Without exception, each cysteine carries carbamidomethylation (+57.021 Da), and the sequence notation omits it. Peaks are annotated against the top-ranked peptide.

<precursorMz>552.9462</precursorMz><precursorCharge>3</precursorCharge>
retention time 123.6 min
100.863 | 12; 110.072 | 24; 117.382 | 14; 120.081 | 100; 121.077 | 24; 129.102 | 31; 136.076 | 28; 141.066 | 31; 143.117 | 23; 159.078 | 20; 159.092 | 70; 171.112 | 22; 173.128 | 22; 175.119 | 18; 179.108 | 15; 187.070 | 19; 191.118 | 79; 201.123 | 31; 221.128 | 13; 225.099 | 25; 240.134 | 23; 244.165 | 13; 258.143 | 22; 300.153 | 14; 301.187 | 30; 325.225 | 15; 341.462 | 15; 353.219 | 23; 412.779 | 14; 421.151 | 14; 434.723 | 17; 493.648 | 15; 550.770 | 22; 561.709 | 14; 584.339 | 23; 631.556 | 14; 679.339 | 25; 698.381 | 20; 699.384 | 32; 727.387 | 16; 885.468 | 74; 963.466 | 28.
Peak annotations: immonium H 110.07, immonium F 120.08, y1-H2O 129.10, a2 159.08, b2 187.07, internal-AVS-H2O 240.13, y2 244.17, internal-AVS 258.14, b3 300.15, y3 301.19, y10²⁺ 550.77, y13²⁺ 679.34, y9 963.47
Plausible peptides:
  ADLAVSHSLDAEFGPK, fairly high, 90%
Modified residues: none
Molecular formula: C73H113N19O25
Theoretical neutral mass: 1655.8155 Da
Error: +0.8 ppm
Matched intensity: 34%
Protein match: Uncharacterized protein (LOC112294852, A9SDL2)
Species: Physcomitrium patens
Measured neutral mass: 1655.817 Da

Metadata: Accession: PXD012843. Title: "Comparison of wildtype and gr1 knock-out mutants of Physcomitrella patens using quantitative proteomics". Biological source: Physcomitrium patens. Digestion enzyme: trypsin. Measured on Q Exactive (HCD).